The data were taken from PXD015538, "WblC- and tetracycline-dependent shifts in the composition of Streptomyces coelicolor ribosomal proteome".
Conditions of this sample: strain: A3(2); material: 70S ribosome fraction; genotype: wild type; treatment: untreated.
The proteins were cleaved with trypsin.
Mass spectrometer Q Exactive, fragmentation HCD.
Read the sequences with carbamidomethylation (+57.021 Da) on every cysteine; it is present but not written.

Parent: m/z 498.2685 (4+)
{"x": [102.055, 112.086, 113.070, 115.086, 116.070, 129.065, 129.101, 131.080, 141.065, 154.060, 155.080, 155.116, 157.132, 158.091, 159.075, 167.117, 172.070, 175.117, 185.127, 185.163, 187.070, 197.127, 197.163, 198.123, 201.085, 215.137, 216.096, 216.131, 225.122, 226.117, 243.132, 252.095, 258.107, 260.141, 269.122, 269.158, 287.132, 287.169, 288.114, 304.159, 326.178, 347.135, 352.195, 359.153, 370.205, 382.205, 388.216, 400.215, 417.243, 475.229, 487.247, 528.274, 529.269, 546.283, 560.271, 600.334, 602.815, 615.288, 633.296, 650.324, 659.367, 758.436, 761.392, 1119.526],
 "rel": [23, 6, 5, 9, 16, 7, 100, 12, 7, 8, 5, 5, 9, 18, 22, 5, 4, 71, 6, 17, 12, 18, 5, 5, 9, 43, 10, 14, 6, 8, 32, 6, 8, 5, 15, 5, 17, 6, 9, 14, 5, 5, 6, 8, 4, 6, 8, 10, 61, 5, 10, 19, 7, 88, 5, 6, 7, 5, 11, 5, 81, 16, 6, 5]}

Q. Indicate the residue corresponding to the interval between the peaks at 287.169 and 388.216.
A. The separation is 101.047, consistent with threonine (T) at residue mass 101.048.

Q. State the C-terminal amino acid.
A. R, that is, arginine.

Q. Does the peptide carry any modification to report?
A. Negative.

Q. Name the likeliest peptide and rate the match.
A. ASKTNMKTGEALVIELER, high

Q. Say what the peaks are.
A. 102.055 (imm E); 112.086 (imm R-NH3); 131.080 (a2); 141.065 (b2-H2O); 157.132 (internal AL-CO); 158.091 (y1-NH3); 159.075 (b2); 175.117 (y1); 185.127 (internal AL); 187.070 (internal GE); 198.123 (internal SK-H2O); 201.085 (internal EA); 215.137 (internal IE-CO); 216.096 (internal TN); 216.131 (internal SK); 225.122 (internal IE-H2O); 243.132 (internal IE); 258.107 (internal GEA); 260.141 (internal MK); 269.158 (b3-H2O); 287.132 (y2-NH3); 287.169 (b3); 288.114 (internal TGE); 304.159 (y2); 347.135 (internal TNM); 359.153 (internal TGEA); 370.205 (b4-H2O); 388.216 (b4); 400.215 (y3-NH3); 417.243 (y3); 475.229 (internal KTNM); 528.274 (y4-H2O); 546.283 (y4); 560.271 (b11^2); 615.288 (b6-H2O); 633.296 (b6); 659.367 (y5); 758.436 (y6); 761.392 (b7)

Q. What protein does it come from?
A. Small ribosomal subunit protein uS4 (rpsD, Q9KXP5), residues 75 to 92.

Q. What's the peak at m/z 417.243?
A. Ion: y3. m/z: 417.243. Corresponds to the last 3 residues (LER), charge 1+.